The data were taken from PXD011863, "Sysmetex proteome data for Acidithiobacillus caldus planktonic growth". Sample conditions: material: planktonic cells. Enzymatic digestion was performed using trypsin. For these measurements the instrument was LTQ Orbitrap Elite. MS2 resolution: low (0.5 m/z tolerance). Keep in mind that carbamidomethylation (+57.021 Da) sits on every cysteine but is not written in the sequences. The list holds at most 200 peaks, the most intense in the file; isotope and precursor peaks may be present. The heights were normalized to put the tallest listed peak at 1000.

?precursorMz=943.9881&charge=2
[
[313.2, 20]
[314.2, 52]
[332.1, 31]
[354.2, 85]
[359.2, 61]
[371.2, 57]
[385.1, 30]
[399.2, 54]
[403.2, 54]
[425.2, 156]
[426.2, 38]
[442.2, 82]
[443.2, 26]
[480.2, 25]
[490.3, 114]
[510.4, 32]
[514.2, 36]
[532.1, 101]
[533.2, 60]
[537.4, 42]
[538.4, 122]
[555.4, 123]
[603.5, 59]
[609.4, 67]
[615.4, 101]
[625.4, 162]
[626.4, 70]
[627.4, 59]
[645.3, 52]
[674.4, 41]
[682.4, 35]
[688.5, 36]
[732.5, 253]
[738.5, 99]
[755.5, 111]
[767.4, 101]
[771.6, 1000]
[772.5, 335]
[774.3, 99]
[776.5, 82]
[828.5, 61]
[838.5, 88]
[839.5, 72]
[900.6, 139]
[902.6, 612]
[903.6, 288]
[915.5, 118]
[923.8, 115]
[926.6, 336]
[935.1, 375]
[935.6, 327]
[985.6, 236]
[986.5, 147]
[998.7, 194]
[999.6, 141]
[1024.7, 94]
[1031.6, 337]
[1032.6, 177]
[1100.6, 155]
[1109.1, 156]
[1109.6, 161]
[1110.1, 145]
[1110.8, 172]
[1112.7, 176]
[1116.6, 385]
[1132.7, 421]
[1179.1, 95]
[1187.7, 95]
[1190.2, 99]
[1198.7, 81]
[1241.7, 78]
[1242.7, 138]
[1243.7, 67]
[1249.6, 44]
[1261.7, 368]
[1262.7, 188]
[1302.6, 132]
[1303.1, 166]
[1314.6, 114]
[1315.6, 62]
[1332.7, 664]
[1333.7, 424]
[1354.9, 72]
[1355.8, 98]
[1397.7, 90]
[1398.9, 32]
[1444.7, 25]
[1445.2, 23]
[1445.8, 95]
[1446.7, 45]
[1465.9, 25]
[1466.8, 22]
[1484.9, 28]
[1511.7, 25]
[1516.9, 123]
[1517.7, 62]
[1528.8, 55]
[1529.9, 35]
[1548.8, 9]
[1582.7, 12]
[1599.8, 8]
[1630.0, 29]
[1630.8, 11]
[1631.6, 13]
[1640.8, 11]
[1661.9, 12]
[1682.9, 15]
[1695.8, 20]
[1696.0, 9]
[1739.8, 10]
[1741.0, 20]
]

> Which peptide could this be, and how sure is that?
QEIAIAETEMPALMAIR (almost certain)

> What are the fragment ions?
359.2  y3
490.3  y4
603.5  y5
674.4  y6
771.6  y7
902.6  y8
1031.6  y9
1132.7  y10
1261.7  y11
1332.7  y12
1445.8  y13
1516.9  y14
1630.0  y15
371.2  b3
442.2  b4
555.4  b5
755.5  b7
985.6  b9
1116.6  b10
1397.7  b13
1528.8  b14
1599.8  b15
1741.0  y16-H2O
354.2  b3-NH3
425.2  b4-NH3
537.4  b5-H2O
538.4  b5-NH3
609.4  b6-NH3
738.5  b7-NH3
838.5  b8-H2O
1511.7  b14-NH3
1582.7  b15-NH3
828.5  a8
935.1  precursor-H2O++
426.2  b4-NH3 isotope
443.2  b4 isotope
772.5  y7 isotope
903.6  y8 isotope
986.5  b9 isotope
1032.6  y9 isotope
1262.7  y11 isotope
1333.7  y12 isotope
1398.9  b13 isotope
1446.7  y13 isotope
1517.7  y14 isotope
1529.9  b14 isotope
1630.8  y15 isotope

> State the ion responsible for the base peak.
The ion observed at m/z 771.6 is y7. It represents the last 7 residues (PALMAIR), charge 1+.

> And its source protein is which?
Adenosylhomocysteinase (ahcY, A0A1E7YY91), residues 24 to 40.